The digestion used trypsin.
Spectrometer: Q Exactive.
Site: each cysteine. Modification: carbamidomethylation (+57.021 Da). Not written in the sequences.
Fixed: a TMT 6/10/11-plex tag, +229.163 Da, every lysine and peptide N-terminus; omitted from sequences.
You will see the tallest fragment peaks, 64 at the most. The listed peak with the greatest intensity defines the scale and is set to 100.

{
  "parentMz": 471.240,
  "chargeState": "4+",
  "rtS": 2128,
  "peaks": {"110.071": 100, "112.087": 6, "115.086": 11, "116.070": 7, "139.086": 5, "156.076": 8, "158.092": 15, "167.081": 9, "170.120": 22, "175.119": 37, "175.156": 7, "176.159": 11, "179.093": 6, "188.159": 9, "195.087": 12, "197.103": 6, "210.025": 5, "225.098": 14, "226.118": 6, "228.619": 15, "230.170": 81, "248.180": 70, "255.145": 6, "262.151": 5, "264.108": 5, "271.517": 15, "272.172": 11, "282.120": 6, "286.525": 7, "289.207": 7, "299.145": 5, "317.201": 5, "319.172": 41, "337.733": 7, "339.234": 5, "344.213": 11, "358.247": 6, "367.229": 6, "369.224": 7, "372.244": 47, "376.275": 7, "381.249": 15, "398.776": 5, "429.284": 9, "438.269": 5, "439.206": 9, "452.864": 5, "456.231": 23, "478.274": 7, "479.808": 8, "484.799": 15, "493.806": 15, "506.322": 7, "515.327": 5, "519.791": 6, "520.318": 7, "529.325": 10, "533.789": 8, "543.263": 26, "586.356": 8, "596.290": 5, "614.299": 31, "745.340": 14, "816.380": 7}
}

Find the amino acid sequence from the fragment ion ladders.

From precursor m/z 471.240 and charge 4+, the neutral mass comes to 1880.931 Da.

Reading from the C-terminal end, the y series starts at water plus a proton (19.018):
y1 175.119: +156.101 = R
y2 262.151: +87.032 = S
y3 319.172: +57.021 = G
y4 456.231: +137.059 = H
y5 543.263: +87.032 = S
y6 614.299: +71.036 = A
y7 745.340: +131.041 = M
y8 816.380: +71.040 = A
What remains between the final y ion and the whole peptide (MH+)? 1065.56 = a gap, left open

Result: [1065.56 Da]AMASHGSR, incomplete where a mass is shown.

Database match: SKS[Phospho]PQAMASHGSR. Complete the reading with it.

Gap 1065.56 -> [TMT6plex]-SK[TMT6plex]S[Phospho]PQ (1065.563)
Calculated mass 1880.933 Da; observed 1880.931 Da.

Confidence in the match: 0.99
Fragment assignments: imm. H 110.07 | cleaved tag 230.17 | b3-H3PO4++ 372.24 | y3 319.17 | y1 175.12 | y6 614.30 | y5 543.26 | y4 456.23 | b5-H3PO4++ 484.80 | y4++ 228.62 | y1-NH3 158.09 | y7 745.34 | SH internal 225.10 | HG internal 195.09 | y4-NH3 439.21 | b5++ 533.79 | b6-H3PO4++ 520.32 | y8 816.38 | a1 289.21 | b2++ 337.73 | SHG internal 282.12 | imm. R-NH3 112.09 | SH-CO internal 197.10 | PQ internal 226.12 | SHG-H2O internal 264.11 | y2 262.15 | y6-H2O 596.29 | b1 317.20